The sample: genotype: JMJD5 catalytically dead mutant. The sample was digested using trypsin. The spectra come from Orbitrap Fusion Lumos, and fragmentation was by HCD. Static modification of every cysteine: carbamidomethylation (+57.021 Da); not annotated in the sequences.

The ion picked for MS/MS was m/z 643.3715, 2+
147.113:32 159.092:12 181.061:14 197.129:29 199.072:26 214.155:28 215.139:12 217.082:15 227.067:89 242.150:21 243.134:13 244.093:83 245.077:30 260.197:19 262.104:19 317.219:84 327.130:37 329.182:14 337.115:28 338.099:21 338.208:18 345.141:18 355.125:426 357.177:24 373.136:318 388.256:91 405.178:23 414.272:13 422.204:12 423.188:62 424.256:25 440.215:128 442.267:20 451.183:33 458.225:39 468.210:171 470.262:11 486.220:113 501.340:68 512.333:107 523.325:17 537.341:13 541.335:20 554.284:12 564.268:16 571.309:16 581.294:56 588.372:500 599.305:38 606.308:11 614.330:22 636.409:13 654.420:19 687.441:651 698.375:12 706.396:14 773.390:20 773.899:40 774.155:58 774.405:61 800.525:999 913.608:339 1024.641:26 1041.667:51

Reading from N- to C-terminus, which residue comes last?
K, lysine.

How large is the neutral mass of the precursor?
Taking the proton mass 1.00728 off the m/z and then multiplying by 2 gives 1284.728 Da.

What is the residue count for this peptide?
12 residues in total.

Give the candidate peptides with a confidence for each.
EDQILVSLAGLK [99%]

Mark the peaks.
147.113 -> y1, 214.155 -> internal QI-CO, 217.082 -> a2, 227.067 -> b2-H2O, 242.150 -> internal QI, 244.093 -> internal DQ, 245.077 -> b2, 260.197 -> y2, 317.219 -> y3, 329.182 -> internal SLAG, 345.141 -> a3, 355.125 -> b3-H2O, 357.177 -> internal DQI, 373.136 -> b3, 388.256 -> y4, 458.225 -> a4, 468.210 -> b4-H2O, 470.262 -> internal DQIL, 486.220 -> b4, 501.340 -> y5, 512.333 -> y10-H2O²⁺, 571.309 -> a5, 581.294 -> b5-H2O, 588.372 -> y6, 599.305 -> b5, 687.441 -> y7, 698.375 -> b6, 800.525 -> y8, 913.608 -> y9, 1024.641 -> y10-NH3, 1041.667 -> y10

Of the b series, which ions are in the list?
b2, b3, b4, b5 and b6.

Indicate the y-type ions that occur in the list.
y1, y2, y3, y4, y5, y6, y7, y8, y9 and y10.

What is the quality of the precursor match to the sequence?
Theory gives m/z 643.3717; the error is then -0.4 ppm.